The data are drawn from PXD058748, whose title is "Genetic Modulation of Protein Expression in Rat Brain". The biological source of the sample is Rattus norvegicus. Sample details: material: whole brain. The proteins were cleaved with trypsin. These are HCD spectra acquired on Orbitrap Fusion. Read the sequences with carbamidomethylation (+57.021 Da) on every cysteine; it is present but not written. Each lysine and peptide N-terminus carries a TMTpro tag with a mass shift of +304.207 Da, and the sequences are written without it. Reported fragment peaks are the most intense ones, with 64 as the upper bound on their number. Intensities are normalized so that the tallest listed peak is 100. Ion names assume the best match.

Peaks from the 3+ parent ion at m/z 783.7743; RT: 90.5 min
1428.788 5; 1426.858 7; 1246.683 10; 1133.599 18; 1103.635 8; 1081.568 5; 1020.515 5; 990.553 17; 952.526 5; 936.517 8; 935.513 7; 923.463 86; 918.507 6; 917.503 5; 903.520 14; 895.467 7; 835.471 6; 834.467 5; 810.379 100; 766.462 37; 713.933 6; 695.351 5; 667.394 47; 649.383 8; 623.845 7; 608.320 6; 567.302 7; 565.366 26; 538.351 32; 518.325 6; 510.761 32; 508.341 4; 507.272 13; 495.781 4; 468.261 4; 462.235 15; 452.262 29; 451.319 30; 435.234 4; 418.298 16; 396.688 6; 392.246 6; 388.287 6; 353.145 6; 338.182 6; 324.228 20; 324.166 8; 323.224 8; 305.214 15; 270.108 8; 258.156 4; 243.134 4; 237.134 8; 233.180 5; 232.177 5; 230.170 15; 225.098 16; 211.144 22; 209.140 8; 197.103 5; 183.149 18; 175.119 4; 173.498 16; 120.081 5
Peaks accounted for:
183.149,IP-CO internal
197.103,SH-CO internal
209.140,HV-CO internal
211.144,IP internal
225.098,SH internal
237.134,HV internal
305.214,whole tag
324.166,SHV internal
324.228,IPL internal
338.182,LSH internal
392.246,b1
451.319,y1
452.262,y5²⁺
495.781,y6²⁺
507.272,b2
538.351,y2
608.320,b3
649.383,y3-H2O
667.394,y3
695.351,b4
713.933,y10²⁺
766.462,y4
810.379,b5
895.467,a6
903.520,y5
923.463,b6
990.553,y6
1020.515,b7
1103.635,y7
1133.599,b8
1246.683,b9
1426.858,y10
1428.788,b11-H2O
Sequence: SDTSDIPLLLSHVESK, 99%
PTMs: only the fixed ones | Chemical formula: C91[13C]14H175N21[15N]4O34 | Calculated mass: 2348.3084 Da | Precursor error: -3.1 ppm | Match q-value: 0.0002 | Residues whose order the peaks leave open: none